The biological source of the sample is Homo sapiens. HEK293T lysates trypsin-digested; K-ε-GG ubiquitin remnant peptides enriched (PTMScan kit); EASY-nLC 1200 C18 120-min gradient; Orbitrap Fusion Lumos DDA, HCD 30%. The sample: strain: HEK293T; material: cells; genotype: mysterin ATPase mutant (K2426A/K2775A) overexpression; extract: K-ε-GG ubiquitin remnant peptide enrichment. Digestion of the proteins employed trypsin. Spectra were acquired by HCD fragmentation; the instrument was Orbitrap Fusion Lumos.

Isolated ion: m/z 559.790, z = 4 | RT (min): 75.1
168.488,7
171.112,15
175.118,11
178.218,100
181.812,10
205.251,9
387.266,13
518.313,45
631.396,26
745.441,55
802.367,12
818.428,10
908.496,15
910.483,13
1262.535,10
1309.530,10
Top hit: VADMALHYANK[+114.0429]YNIMLVR - 0.99
Modifications: a diglycine remnant of ubiquitin on K11
Formula: C99H158N28O27S2
Theoretical neutral mass: 2235.1293 Da
Bonds covered: 9 of 17
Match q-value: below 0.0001
Source protein: T-complex protein 1 subunit theta (CCT8, P50990)
Protein positions: 297-314
Precursor neutral mass: 2235.131 Da
Order not fixed by the main ion series: V1-A2, D3-M4, A5-L6, H7-K11, L16-V17
Identified fragments: 171.112 is b2 | 175.118 is y1 | 387.266 is y3 | 518.313 is y4 | 631.396 is y5 | 745.441 is y6 | 818.428 is y12++ | 908.496 is y7 | 910.483 is y14++